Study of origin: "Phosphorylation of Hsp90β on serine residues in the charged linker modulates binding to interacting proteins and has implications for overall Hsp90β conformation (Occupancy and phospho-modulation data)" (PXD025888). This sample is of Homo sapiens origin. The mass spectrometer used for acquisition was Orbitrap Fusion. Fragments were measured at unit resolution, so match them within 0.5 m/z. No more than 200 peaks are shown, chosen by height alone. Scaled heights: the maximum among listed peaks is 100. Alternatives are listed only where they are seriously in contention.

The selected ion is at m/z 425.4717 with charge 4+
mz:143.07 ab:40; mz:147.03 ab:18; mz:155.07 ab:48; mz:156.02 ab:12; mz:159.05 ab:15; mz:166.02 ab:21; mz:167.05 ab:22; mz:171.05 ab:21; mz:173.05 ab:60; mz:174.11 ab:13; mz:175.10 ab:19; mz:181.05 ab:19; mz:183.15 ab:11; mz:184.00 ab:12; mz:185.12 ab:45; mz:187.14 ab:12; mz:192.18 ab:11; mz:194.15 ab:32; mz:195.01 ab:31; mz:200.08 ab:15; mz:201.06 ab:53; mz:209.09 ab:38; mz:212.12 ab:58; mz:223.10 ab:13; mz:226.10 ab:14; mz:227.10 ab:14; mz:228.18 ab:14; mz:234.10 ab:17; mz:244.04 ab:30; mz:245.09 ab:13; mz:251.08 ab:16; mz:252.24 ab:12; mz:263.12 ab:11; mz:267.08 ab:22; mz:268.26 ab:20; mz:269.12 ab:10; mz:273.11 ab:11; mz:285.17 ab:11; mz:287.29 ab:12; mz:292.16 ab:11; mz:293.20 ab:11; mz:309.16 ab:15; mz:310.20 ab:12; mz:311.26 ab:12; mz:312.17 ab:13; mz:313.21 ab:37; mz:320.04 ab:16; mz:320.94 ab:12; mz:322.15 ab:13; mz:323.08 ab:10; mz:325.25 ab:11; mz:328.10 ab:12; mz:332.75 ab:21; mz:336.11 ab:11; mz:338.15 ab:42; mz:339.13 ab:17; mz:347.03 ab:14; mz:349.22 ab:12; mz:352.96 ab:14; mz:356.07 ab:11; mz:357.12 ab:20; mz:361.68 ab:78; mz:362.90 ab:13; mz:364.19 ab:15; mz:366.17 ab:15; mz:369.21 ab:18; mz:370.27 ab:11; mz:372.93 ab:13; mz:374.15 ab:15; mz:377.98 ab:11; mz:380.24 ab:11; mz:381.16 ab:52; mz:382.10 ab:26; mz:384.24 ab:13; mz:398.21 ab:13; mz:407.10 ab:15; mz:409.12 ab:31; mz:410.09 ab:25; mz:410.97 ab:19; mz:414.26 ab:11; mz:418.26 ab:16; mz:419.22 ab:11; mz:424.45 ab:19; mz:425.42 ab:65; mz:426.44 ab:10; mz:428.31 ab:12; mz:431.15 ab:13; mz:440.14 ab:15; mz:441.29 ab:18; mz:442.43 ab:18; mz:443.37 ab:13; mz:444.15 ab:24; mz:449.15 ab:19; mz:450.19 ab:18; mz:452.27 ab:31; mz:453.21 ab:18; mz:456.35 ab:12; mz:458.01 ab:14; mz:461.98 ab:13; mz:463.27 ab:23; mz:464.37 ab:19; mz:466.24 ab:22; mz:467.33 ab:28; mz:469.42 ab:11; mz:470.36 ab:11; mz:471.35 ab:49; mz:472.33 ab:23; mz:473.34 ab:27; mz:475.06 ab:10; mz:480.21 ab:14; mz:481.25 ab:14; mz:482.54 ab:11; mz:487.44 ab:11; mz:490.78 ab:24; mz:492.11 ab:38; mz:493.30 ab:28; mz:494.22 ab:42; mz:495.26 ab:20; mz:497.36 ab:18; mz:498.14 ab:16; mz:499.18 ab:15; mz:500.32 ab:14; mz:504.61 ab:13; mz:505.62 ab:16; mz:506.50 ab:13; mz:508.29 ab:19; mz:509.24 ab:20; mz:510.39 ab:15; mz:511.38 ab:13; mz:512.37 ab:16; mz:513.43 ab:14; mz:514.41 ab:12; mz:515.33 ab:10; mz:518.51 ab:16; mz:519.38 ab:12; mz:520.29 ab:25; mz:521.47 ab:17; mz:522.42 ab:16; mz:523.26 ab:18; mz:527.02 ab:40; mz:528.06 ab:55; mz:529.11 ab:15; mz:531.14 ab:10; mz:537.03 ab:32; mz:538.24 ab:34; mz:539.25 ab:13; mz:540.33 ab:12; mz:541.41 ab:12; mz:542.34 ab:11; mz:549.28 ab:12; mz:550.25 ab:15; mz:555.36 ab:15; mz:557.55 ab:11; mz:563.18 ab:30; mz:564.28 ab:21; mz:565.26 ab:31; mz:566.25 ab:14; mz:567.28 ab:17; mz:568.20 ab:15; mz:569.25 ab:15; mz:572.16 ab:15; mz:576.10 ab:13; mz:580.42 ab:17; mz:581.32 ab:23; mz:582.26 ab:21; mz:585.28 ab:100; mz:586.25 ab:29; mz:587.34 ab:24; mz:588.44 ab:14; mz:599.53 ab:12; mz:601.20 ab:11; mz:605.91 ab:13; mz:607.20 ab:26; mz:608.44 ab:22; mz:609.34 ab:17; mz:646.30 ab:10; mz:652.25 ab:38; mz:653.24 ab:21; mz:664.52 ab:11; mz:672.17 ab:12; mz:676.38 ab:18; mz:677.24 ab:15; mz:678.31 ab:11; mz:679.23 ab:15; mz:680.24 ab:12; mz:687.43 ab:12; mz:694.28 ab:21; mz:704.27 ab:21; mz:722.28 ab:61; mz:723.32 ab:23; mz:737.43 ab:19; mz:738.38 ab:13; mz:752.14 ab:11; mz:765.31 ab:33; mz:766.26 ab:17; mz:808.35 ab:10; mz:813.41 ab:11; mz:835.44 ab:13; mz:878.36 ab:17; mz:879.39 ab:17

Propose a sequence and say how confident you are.
VAEAHENIIHGSGATGK(+8.01)
Certainty: confident

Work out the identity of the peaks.
143.07,a2
155.07,y1
171.05,b2
212.12,y2
313.21,y3
361.68,y8(2+)
384.24,y4
441.29,y5
585.28,y7
722.28,y8
723.32,y8 isotope
765.31,y15(2+)
835.44,y9

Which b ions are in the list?
b2.